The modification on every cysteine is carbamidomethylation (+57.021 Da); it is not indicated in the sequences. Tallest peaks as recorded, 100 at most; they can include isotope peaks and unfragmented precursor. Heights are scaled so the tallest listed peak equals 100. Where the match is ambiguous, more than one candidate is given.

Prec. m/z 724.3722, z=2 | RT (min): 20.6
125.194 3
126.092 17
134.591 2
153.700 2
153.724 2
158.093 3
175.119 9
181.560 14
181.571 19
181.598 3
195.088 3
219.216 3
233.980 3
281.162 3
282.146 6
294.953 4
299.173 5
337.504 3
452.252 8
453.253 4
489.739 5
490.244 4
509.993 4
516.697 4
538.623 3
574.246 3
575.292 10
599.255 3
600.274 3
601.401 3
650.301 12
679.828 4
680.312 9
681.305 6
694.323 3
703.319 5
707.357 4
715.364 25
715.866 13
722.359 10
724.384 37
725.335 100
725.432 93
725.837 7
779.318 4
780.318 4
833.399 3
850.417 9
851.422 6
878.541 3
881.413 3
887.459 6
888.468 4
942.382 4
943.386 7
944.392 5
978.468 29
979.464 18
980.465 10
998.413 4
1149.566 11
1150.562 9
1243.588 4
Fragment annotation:
175.119	y1
575.292	y5
722.359	y6
850.417	y7
1149.566	y9
299.173	b2
158.093	y1-NH3
833.399	y7-NH3
281.162	b2-H2O
282.146	b2-NH3
452.252	b3-NH3
715.364	parent-H2O^2
126.092	imm. K(ac)-NH3
453.253	b3-NH3 M+1
715.866	parent-H2O^2 M+1
851.422	y7 M+1
1150.562	y9 M+1
Candidate peptides:
1. QK[Acetyl]K[Acetyl]EQFGSQQR | 0.90
PTMs: acetylation on K2 and acetylation on K3
Formula: C61H98N20O21
Precursor error: +5.7 ppm
Matched intensity: 24%
Backbone bonds with an ion: 5 of 10
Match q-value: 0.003
Protein: Vacuolar membrane-associated protein IML1 (IML1, P47170)
Position in protein: 49-59
Species: Saccharomyces cerevisiae
Observed mass: 1446.730 Da
Residues whose order the peaks leave open: Q1-K2, K3-E4, G7-Q10

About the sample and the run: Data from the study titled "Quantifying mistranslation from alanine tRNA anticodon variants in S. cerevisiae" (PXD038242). Sample species: Saccharomyces cerevisiae. The sample: material: cells; medium: medium lacking leucine and uracil. Protease: trypsin. Instrument and fragmentation method: Orbitrap Eclipse, HCD.